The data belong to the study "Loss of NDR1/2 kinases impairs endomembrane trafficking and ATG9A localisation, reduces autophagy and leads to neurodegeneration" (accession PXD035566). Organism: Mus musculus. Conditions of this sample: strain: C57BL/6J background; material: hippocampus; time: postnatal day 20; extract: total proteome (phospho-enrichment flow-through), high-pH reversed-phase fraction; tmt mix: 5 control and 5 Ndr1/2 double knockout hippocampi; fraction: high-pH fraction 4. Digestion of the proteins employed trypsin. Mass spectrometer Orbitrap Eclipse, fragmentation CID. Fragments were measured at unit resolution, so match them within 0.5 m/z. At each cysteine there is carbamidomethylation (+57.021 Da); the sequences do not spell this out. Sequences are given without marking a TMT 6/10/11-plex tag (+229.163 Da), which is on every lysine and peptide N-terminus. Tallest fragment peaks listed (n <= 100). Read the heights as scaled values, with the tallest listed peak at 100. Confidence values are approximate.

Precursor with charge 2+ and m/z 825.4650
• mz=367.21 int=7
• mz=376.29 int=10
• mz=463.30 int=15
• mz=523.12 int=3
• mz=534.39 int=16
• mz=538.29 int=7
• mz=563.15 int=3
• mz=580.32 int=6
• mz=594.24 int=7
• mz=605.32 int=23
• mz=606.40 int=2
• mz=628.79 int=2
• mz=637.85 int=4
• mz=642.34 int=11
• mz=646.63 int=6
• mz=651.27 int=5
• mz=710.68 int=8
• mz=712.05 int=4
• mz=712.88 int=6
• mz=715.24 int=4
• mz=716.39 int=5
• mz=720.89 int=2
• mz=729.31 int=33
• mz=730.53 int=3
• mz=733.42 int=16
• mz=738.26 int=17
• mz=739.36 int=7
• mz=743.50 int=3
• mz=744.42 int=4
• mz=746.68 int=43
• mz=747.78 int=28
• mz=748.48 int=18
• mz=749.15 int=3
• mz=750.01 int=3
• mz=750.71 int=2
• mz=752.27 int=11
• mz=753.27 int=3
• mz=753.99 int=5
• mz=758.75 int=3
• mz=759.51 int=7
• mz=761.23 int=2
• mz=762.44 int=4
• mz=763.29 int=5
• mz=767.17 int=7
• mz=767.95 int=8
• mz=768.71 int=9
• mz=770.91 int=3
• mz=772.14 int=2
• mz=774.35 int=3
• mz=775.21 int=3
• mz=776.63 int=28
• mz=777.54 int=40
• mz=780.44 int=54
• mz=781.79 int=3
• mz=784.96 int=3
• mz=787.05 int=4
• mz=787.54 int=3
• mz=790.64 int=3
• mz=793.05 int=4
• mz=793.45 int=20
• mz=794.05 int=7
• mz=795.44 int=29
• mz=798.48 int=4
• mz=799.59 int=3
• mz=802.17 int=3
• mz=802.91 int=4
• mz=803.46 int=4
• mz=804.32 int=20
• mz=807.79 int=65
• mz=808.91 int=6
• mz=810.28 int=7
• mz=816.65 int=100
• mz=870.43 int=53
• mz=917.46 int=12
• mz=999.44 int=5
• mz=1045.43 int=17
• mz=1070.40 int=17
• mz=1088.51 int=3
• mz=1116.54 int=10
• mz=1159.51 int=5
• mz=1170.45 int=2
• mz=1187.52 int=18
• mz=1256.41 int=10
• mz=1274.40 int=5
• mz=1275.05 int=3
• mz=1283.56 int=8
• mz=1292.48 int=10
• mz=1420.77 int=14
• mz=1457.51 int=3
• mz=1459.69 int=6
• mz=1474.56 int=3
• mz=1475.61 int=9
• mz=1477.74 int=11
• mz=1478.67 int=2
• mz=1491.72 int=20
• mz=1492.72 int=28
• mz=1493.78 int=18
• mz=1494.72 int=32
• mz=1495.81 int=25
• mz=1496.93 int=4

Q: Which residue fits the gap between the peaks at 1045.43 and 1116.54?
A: The distance between the peaks is 71.11, which fits the residue mass of alanine (A), 71.04.

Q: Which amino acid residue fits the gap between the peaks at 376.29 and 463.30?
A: The residue mass of serine (S) is 87.03, which matches the gap of 87.01.

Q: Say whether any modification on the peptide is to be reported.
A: The answer is no.

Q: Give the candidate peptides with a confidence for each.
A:
- HGRAEHQAASK (prob. 0.99)

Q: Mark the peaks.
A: 376.29 y1, 463.30 y2, 534.39 y3, 605.32 y4, 733.42 y5, 870.43 y6, 999.44 y7, 1070.40 y8, 1283.56 y10, 642.34 y10++, 367.21 b1, 580.32 b3, 651.27 b4, 780.44 b5, 917.46 b6, 1045.43 b7, 1116.54 b8, 1187.52 b9, 716.39 y5-NH3, 563.15 b3-NH3, 762.44 b5-H2O, 763.29 b5-NH3, 1170.45 b9-NH3, 816.65 precursor-H2O++, 606.40 y4 M+1

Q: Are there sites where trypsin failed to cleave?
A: Total missed: 1 (after R3).

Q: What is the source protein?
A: Protein bassoon (Bsn, O88737), residues 438 to 448.

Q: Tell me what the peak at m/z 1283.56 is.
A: The ion observed at m/z 1283.56 is y10. It represents the last 10 residues (GRAEHQAASK), charge 1+.

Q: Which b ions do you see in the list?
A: b1, b3, b4, b5, b6, b7, b8 and b9.